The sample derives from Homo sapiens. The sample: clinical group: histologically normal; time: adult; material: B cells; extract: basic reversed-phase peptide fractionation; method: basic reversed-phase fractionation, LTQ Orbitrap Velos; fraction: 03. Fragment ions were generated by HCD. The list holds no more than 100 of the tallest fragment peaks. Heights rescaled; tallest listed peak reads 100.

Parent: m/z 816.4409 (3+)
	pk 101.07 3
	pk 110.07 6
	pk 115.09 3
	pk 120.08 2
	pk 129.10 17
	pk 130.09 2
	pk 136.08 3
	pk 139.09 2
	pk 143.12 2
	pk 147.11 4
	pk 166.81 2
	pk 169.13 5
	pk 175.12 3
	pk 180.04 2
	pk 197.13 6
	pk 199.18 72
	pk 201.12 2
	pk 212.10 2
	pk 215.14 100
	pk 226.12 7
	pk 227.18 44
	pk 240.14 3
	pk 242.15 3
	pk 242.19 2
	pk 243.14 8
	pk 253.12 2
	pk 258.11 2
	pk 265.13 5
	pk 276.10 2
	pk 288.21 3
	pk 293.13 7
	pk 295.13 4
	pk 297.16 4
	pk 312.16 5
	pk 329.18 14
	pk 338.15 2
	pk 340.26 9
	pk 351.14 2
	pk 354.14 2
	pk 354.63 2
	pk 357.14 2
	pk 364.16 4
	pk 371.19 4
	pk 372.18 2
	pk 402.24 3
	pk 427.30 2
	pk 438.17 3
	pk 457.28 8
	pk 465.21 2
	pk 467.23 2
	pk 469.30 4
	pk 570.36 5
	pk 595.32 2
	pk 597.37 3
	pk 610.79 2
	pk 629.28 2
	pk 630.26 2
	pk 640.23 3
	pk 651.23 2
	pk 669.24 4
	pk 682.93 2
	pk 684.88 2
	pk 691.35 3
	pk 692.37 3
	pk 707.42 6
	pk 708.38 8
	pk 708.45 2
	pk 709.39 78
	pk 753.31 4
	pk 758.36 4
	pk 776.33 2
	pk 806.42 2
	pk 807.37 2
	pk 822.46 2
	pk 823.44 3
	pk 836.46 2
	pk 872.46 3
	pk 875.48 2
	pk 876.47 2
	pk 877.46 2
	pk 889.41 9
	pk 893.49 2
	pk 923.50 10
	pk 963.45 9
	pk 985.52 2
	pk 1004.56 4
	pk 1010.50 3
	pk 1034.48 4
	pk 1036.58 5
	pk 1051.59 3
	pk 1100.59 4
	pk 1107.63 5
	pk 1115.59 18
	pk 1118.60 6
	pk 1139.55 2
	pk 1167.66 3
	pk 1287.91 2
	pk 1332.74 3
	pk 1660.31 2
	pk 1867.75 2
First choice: LILEQM(ox)QKDPQALSEHLKNPV
Posterior probability: 99%
Mods: oxidation on M6
Theoretical neutral mass: 2446.2890 Da
Precursor mass error: +4.8 ppm
Source protein: Stress-induced-phosphoprotein 1 (STIP1, P31948)
Protein positions: 506-526
Neutral mass: 2446.301 Da
Matched peaks: Q immonium = 101.07 | H immonium = 110.07 | y(2)-18 = 197.13 | a(2) = 199.18 | internal LS = 201.12 | internal NP = 212.10 | y(2) = 215.14 | internal PQ = 226.12 | b(2) = 227.18 | internal LK = 242.19 | internal LE = 243.14 | internal EQ = 258.11 | internal QM(ox) = 276.10 | internal PQA = 297.16 | y(3)-17 = 312.16 | y(3) = 329.18 | b(3) = 340.26 | internal SEH = 354.14 | internal LEQ = 371.19 | y(4) = 457.28 | internal LSEH = 467.23 | b(4) = 469.30 | y(5) = 570.36 | b(5) = 597.37 | y(6) = 707.42 | y(7) = 836.46 | b(7) = 872.46 | y(8) = 923.50 | y(9) = 1036.58 | b(9)-64 = 1051.59 | y(10) = 1107.63 | b(9) = 1115.59 | y(12) = 1332.74